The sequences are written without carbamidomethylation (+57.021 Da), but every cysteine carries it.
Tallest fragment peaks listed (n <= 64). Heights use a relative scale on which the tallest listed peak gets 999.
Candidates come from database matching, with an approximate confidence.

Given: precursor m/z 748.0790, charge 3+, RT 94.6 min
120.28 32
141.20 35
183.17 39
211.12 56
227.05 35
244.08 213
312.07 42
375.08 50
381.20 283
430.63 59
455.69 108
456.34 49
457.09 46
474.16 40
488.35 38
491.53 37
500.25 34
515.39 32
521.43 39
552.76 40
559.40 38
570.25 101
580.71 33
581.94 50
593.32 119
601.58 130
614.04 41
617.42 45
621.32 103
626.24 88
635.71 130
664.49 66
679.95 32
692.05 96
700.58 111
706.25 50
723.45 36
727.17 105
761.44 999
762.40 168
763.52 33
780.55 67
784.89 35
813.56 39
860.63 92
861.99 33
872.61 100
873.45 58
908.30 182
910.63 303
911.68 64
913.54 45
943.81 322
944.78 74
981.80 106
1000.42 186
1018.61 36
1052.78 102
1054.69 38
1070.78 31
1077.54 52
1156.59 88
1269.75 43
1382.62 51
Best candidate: DQLAAGTRLDDLLVPAFATVR
How sure: almost certain, 99%
Modifications: none
Formula: C99H164N28O31
Precursor error: +1.5 ppm
Bonds covered: 12 of 20
Protein: Protein translocase subunit SecA (secA, B7KUB4)
Position in protein: 52-72
Measured neutral mass: 2241.215 Da
Assignments: y(7) = 761.44, y(18) 2+ = 943.81, y(7) 2+ = 381.20, b(2) = 244.08, y(19) 2+ = 1000.42, y(17) 2+ = 908.30, y(7) 13C = 762.40, y(11) 2+ = 601.58, b(12) 2+ = 635.71, y(5) = 593.32, b(11)-NH3 2+ or b(11)-H2O 2+ = 570.25, y(16) 2+ = 872.61, b(13) 2+ = 692.05, y(8) = 860.63, b(11) = 1156.59, b(12)-H2O 2+ = 626.24, y(6) = 664.49, b(13) = 1382.62, b(12) = 1269.75, b(8) = 813.56, b(10) 2+ = 521.43, b(2)-NH3 = 227.05

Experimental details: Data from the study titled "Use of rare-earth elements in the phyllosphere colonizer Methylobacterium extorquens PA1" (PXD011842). The material is from Methylorubrum extorquens PA1. The sample: strain: PA1; material: bacterial cells. enzyme=trypsin. Mass spectrometer Orbitrap Fusion, fragmentation HCD. Low-resolution MS/MS; allow 0.5 m/z on fragment masses.